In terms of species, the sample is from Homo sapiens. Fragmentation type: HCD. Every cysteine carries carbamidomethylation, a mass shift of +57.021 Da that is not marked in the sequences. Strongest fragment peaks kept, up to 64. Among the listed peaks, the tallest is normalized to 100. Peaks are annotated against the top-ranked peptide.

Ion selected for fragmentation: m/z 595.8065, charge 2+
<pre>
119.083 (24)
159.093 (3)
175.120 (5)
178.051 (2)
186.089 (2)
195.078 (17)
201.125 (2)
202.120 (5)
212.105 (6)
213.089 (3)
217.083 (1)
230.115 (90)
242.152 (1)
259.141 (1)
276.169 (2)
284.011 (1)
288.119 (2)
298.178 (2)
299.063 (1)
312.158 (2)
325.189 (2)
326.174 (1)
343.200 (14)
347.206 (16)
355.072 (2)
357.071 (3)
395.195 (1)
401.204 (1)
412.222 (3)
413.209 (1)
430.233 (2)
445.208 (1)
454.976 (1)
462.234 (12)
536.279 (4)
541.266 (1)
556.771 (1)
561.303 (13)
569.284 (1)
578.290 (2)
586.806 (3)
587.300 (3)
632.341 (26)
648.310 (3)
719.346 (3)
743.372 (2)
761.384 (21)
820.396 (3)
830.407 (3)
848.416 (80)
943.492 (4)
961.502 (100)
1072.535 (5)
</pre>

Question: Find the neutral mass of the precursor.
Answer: It comes to 1189.598 Da, via (m/z − 1.00728) × 2.

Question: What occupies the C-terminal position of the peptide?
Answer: Arginine (R).

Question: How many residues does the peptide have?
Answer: The peptide has 11 residues.

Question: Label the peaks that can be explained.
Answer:
y1	175.120
y2	276.169
y3	347.206
y4	462.234
y5	561.303
y6	632.341
y7	761.384
y8	848.416
y9	961.502
b2	230.115
b3	343.200
b4	430.233
y2-NH3	259.141
y4-NH3	445.208
y7-H2O	743.372
y8-H2O	830.407
y9-H2O	943.492
y10-NH3	1072.535
y10-H2O^2	536.279
b2-H2O	212.105
b2-NH3	213.089
b3-H2O	325.189
b3-NH3	326.174
b4-H2O	412.222
b4-NH3	413.209
b5-H2O	541.266
a2	202.120
precursor-H2O^2	586.806
precursor-NH3^2	587.300
LS internal	201.125
SE internal	217.083
QL internal	242.152
SEA internal	288.119
LSEA internal	401.204

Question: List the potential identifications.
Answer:
1. TQLSEAVDATR (prob. 0.99)

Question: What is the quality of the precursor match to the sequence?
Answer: Error +3.8 ppm vs. calculated m/z 595.8042.

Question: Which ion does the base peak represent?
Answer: m/z 961.502 is identified as y9, representing the last 9 residues (LSEAVDATR), charge 1+.

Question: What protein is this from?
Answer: Perilipin-3 (PLIN3, O60664), residues 145 to 155.

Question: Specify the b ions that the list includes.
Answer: b2, b3 and b4.